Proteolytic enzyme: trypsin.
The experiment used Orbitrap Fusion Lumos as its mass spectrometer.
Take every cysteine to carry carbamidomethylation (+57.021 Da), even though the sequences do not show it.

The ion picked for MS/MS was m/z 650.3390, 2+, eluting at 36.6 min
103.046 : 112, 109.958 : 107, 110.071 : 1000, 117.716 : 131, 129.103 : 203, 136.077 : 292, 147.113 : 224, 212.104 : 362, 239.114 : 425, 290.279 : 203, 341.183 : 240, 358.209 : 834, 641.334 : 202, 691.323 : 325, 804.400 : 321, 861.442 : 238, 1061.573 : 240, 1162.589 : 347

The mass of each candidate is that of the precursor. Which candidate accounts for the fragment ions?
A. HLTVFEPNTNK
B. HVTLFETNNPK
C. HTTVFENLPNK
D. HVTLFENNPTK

The answer is C, HTTVFENLPNK.

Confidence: 99%
What each peak is: [(147.113, "y1+"), (358.209, "y3+"), (861.442, "y7+"), (1061.573, "y9+"), (1162.589, "y10+"), (239.114, "b2+"), (129.103, "y1-H2O+"), (341.183, "y3-NH3+"), (641.334, "parent-H2O++"), (212.104, "internal PN"), (110.071, "Imm-H")]